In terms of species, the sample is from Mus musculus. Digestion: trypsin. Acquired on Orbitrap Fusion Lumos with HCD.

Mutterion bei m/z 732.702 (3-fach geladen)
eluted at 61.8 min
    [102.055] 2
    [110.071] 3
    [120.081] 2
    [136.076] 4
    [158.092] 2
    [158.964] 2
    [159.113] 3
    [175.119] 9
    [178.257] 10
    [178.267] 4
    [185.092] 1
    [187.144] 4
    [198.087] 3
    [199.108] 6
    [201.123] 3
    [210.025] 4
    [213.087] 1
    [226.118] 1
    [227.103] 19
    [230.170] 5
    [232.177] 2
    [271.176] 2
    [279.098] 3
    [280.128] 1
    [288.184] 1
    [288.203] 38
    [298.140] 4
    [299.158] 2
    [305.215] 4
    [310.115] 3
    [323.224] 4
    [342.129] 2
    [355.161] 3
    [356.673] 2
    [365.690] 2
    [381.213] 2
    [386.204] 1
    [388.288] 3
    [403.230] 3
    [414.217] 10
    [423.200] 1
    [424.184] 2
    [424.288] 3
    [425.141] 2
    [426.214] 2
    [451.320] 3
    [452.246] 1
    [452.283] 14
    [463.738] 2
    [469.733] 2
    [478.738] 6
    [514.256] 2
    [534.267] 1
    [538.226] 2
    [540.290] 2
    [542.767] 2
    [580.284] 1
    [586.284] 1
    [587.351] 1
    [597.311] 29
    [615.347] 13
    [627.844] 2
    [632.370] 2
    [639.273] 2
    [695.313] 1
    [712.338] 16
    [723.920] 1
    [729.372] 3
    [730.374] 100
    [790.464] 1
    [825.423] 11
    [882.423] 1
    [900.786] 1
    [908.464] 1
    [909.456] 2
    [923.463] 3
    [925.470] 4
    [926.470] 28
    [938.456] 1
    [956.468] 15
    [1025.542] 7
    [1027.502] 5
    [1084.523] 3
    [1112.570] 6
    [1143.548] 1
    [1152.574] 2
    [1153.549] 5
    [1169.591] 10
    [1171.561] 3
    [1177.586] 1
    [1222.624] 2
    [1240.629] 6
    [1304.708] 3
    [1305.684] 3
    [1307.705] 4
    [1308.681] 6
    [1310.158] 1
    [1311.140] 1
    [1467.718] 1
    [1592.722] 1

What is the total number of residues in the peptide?
Length: 17 residues.

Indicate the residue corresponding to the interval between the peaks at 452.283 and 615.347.
Here the gap is 163.064, a match for tyrosine (Y) with its residue mass of 163.063.

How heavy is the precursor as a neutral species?
2195.084 Da, obtained as 3 × (m/z − 1.00728).

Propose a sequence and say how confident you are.
[TMTpro]-FYDPEAGSVTLDGHDLR
Assignment confidence: firm, 99%
Not ruled out: none found

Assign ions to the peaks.
730.374 -> b3, 288.203 -> y2, 597.311 -> y5, 926.470 -> y8, 227.103 -> int. PE, 712.338 -> y6, 956.468 -> b5, 452.283 -> b1, 615.347 -> b2, 825.423 -> y7, 1169.591 -> y11, 175.119 -> y1, 1025.542 -> y9, 1240.629 -> y12, 199.108 -> int. PE-28, 1112.570 -> y10, 1153.549 -> b8-18, 1027.502 -> b6, 305.215 -> tag ion, 298.140 -> int. PEA, 136.076 -> imm(Y), 110.071 -> imm(H), 403.230 -> y3, 424.288 -> a1, 1084.523 -> b7, 310.115 -> int. DGH, 279.098 -> int. YD, 355.161 -> int. PEAG, 1171.561 -> b8, 201.123 -> int. VT, 102.055 -> imm(E), 356.673 -> y6^2, 299.158 -> y5^2, 425.141 -> int. DGHD, 540.290 -> y4, 120.081 -> imm(F), 1152.574 -> y11-17, 342.129 -> int. DPE, 463.738 -> y8^2, 1222.624 -> y12-18, 271.176 -> y2-17, 158.092 -> y1-17, 908.464 -> y8-18, 695.313 -> y6-17, 580.284 -> y5-17, 587.351 -> a2, 213.087 -> int. DP, 386.204 -> y3-17, 938.456 -> b5-18, 423.200 -> int. LDGH, 280.128 -> int. PEA-18, 185.092 -> int. DP-28

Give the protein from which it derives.
Mitochondrial potassium channel ATP-binding subunit (Abcb8, Q9CXJ4), residues 505 to 521.